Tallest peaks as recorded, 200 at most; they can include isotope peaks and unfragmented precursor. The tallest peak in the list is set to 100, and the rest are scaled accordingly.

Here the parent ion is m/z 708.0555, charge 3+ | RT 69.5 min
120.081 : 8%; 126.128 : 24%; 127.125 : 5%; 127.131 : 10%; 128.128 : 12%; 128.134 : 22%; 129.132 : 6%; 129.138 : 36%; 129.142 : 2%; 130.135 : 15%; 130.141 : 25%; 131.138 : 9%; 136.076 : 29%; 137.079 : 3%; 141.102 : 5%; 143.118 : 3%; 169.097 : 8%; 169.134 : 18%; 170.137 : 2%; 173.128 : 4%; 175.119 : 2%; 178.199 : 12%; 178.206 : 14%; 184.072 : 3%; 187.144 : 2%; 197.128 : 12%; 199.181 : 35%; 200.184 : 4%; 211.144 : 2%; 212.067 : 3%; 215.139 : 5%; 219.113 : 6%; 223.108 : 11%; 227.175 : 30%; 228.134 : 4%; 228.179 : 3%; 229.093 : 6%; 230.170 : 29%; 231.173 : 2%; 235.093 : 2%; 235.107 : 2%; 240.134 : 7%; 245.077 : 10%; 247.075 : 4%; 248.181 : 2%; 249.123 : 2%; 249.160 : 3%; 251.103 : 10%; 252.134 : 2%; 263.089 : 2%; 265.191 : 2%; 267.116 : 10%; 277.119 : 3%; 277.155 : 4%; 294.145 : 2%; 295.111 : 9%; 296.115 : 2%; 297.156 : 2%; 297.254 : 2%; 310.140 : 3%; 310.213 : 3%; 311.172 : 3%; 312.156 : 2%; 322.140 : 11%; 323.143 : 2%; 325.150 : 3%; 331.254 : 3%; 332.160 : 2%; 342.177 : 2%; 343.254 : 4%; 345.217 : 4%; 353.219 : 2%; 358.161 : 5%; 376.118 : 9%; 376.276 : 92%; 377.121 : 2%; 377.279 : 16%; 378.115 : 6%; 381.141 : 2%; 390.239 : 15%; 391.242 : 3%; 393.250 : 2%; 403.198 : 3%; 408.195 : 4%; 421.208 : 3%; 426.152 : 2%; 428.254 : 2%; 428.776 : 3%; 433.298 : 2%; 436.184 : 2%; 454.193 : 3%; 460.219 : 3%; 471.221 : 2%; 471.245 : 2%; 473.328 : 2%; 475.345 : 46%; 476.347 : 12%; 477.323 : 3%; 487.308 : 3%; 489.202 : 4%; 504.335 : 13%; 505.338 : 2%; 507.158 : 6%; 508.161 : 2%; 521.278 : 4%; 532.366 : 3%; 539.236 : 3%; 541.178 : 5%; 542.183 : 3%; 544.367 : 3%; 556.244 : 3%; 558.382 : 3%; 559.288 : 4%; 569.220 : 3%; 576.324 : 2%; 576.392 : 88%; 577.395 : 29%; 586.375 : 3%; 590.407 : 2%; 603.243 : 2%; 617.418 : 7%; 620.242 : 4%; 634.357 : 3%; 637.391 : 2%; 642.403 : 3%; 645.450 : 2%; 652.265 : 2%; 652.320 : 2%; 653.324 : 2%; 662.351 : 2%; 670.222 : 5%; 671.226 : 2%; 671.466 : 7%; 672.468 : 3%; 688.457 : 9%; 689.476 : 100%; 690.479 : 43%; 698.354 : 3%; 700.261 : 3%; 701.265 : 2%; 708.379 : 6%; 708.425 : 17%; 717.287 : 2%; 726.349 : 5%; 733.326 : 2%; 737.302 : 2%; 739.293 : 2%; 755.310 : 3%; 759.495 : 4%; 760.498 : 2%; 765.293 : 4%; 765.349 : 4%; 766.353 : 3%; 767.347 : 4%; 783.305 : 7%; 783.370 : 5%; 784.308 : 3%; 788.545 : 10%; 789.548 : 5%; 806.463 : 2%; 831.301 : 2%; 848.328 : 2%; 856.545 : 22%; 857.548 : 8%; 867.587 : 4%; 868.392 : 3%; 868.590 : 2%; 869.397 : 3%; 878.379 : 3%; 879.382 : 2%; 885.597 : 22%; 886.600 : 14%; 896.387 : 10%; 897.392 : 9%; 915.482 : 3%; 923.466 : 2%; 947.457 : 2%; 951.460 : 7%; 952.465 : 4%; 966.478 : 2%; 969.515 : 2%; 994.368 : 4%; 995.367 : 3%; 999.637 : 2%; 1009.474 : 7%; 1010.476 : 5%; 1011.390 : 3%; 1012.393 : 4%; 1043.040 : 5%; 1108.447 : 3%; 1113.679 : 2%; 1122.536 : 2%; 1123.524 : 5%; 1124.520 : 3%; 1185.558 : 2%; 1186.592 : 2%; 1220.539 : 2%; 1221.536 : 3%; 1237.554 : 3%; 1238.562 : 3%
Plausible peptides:
* ILYMMDEINNPVLTVK[TMT6plex]: almost certain
Elemental formula: C93[13C]4H161N20[15N]O27S2; Precursor error: +1.4 ppm; Intensity explained: 70%; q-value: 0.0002; Measured neutral mass: 2121.145 Da
Peak labels: y4 = 689.476; y1 = 376.276; y3 = 576.392; y2 = 475.345; y4 13C = 690.479; tag reporter = 129.138; a2 = 199.181; b2 = 227.175; y3 13C = 577.395; whole tag = 230.170; imm. Y = 136.076; tag reporter = 130.141; tag reporter = 126.128; y6 = 885.597; tag reporter = 128.134; int PV-CO = 169.134; y1 13C = 377.279; tag reporter = 130.135; b3 = 390.239; y6 13C = 886.600; tag reporter = 128.128; int PV = 197.128; y2 13C = 476.347; int YM-CO = 267.116; tag reporter = 127.131; y5 = 788.545; b7 = 896.387; int DE = 245.077; b7 13C = 897.392; int YM = 295.111; tag reporter = 131.138; int MDE = 376.118; y4-H2O = 671.466; b8 = 1009.474; int MMD = 378.115; int MMDE = 507.158; tag reporter = 129.132; int NN = 229.093; int YMMD = 541.178; int LT = 215.139; b8 13C = 1010.476; y5 13C = 789.548; int DEI = 358.161; tag reporter = 127.125; b9 = 1123.524; int LYM = 408.195; int MDEI = 489.202; b6 = 767.347; int IN = 228.134; a2 13C = 200.184; int LY = 277.155; y6-H2O = 867.587; b4 = 521.278; int MD = 247.075; b10 13C = 1238.562; int PVL = 310.213; b2 13C = 228.179; b9 13C = 1124.520; imm. Y 13C = 137.079; b10 = 1237.554; int NPV = 311.172; a7 = 868.392; int LY-CO = 249.160; b3 13C = 391.242; int YMMD 13C = 542.183; y4-H2O 13C = 672.468; b7-H2O = 878.379; y3-H2O = 558.382; int LYMM = 539.236; whole tag 13C = 231.173; y8 = 1113.679; y6-H2O 13C = 868.590; int YMM = 426.152; b7-H2O 13C = 879.382; int YM 13C = 296.115; int MM-CO = 235.093; int MM = 263.089; int INN = 342.177; tag reporter = 129.142; int PV-CO 13C = 170.137; int LT-CO = 187.144; int MMDE 13C = 508.161; y7 = 999.637; int MDE 13C = 377.121; int EINN = 471.221; b10-NH3 = 1220.539; b5 = 652.320

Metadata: The material is from Mus musculus. Peptides were generated by digestion with trypsin. Run on Orbitrap Fusion Lumos, fragmented with HCD.